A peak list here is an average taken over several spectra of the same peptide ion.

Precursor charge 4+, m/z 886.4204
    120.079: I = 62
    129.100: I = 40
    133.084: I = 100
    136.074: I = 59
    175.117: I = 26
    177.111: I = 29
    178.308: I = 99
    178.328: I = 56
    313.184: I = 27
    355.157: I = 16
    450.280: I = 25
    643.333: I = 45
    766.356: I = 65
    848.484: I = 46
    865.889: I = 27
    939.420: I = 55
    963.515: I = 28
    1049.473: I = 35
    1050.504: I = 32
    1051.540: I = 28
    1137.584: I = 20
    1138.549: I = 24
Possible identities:
* LTKPEQLTGFNSEGYFFDEDSSSN[+0.9840]GELVFKR (fairly confident)
Chemical formula: C158H232N38O55
Matched intensity: 42%
Bonds covered: 8 of 30
Organism: Escherichia coli
Peak identities:
120.08,imm. F
136.07,imm. Y
175.12,y1
355.16,int(PEQ)
450.28,y3
848.48,y7
865.89,y15^2
939.42,y16^2
963.52,y8
1049.47,y18^2
1137.58,y10

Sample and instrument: Taxonomy: Escherichia coli. The data were collected using HCD fragmentation.